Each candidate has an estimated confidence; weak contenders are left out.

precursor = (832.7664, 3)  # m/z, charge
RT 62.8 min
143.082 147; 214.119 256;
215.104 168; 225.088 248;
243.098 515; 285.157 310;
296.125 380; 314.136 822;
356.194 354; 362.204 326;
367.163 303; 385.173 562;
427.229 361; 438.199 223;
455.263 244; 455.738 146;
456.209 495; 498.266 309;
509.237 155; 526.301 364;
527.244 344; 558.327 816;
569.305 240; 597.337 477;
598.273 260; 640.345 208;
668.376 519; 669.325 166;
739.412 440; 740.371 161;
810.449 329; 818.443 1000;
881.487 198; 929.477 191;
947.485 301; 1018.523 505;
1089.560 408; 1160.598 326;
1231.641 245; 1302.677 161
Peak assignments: 362.204 is y4 | 558.327 is y6 +PV | 818.443 is y8 +PY | 947.485 is y9 +E | 1018.523 is y10 +A | 1089.560 is y11 +A | 1160.598 is y12 +A | 1231.641 is y13 +A | 1302.677 is y14 +A | 243.098 is b2 +[Acetyl]-EA | 314.136 is b3 +A | 385.173 is b4 +A | 456.209 is b5 +A | 527.244 is b6 +A | 669.325 is b8 +AA | 929.477 is y9-H2O | 225.088 is b2-H2O | 296.125 is b3-H2O | 367.163 is b4-H2O | 438.199 is b5-H2O | 509.237 is b6-H2O | 215.104 is a2 | 143.082 is internal AA | 214.119 is internal AAA | 285.157 is internal AAAA
Peptide candidates:
1. [Acetyl]-EAAAAAAAAVAAAAAAAAAAEPYPVSGAK - 0.90
Calculated monoisotopic mass: 2495.2656 Da; Precursor error: +4.7 ppm; Backbone bonds with an ion: 15 of 28; From protein: RNA demethylase ALKBH5 (ALKBH5, Q6P6C2); Residues: 29-57; Protein's organism: Homo sapiens; Neutral mass: 2495.277 Da

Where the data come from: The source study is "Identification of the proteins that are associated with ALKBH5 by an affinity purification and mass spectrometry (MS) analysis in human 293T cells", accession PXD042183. Sample origin: Homo sapiens. Conditions of this sample: strain: HEK293T; material: nuclear extract; genotype: overexpression of HA-tagged ALKBH5; treatment: anti-HA affinity purification (bait HA-ALKBH5); medium: DMEM with 10% fetal bovine serum; extract: anti-HA immunoprecipitate, in-gel. Digestion of the proteins employed trypsin. Which instrument and fragmentation? Q Exactive and HCD.